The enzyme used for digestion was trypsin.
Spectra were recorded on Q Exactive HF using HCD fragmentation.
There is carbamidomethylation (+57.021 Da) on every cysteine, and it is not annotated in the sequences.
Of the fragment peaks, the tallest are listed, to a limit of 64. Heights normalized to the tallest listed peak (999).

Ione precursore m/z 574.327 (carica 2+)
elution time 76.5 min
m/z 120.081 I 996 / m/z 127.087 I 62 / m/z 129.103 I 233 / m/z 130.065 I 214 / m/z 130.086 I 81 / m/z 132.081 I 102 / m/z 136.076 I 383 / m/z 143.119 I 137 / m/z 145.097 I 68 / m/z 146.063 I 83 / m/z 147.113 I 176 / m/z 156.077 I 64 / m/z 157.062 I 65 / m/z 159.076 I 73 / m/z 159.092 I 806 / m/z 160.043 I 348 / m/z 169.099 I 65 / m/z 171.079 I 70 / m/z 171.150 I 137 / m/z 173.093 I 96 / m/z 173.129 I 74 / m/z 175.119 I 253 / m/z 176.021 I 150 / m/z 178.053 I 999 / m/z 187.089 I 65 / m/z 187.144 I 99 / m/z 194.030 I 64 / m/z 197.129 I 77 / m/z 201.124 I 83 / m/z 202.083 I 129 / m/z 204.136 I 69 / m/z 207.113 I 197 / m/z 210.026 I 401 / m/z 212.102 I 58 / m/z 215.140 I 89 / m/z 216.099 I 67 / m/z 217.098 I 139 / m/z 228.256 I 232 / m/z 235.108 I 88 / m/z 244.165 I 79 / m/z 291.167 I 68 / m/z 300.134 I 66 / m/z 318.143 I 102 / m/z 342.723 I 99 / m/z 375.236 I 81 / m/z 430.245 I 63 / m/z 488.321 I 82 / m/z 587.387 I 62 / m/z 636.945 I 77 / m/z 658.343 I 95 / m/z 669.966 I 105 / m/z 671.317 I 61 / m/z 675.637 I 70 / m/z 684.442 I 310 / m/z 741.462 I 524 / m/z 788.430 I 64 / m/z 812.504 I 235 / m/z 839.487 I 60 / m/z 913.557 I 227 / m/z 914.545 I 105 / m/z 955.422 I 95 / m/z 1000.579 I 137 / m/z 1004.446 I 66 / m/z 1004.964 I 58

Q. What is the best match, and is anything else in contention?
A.
1) FSTAGPVLSIR (confidence 0.99)

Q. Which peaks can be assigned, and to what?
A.
- 120.081: F immonium
- 175.119: y1
- 207.113: a2
- 217.098: b2-H2O
- 235.108: b2
- 318.143: b3-H2O
- 342.723: y6++
- 375.236: y3
- 488.321: y4
- 587.387: y5
- 684.442: y6
- 741.462: y7
- 812.504: y8
- 913.557: y9
- 1000.579: y10

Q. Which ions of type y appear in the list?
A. y1, y3, y4, y5, y6, y7, y8, y9 and y10.